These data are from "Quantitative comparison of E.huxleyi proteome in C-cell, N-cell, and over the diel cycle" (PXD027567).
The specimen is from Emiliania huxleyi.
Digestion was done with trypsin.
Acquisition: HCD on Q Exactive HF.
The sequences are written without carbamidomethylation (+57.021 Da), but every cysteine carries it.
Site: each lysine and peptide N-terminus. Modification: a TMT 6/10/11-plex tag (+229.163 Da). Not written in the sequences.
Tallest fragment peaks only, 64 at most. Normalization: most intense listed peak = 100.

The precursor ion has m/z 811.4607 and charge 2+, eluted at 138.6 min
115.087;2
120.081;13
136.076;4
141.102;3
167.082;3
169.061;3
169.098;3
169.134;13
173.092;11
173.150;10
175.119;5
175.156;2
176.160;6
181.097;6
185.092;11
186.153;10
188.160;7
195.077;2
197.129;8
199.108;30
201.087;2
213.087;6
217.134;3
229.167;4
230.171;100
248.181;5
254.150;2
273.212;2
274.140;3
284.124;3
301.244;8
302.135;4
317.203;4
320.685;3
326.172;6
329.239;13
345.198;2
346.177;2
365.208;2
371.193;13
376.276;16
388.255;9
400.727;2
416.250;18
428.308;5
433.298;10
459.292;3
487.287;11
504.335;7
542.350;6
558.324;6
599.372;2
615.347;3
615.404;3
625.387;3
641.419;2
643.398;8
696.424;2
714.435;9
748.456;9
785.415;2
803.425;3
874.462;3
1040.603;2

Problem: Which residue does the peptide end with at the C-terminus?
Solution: Lysine [K].

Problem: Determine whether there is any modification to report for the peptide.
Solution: No reportable modification.

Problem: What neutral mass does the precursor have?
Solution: The m/z less the proton mass (1.00728), all multiplied by 2, is 1620.907 Da.

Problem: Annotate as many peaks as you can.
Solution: 376.276 [y1]; 433.298 [y2]; 504.335 [y3]; 748.456 [y5]; 416.250 [b1]; 487.287 [b2]; 558.324 [b3]; 615.347 [b4]; 803.425 [b6]; 874.462 [b7]; 785.415 [b6-H2O]; 388.255 [a1]; 459.292 [a2]; 120.081 [immonium F]; 230.171 [cleaved tag]

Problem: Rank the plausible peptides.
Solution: WAAGTSAPFAGK - confident, 99%

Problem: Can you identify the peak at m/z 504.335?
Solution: What appears at m/z 504.335 is y3, namely the last 3 residues (AGK), charge 1+.

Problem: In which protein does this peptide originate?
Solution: Amine oxidase domain-containing protein (EHUX00137_LOCUS8369, A0A7S3RUK1), residues 591 to 602; it is shared, with other genes numbering 4.

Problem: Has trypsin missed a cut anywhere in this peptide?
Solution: Count: 0.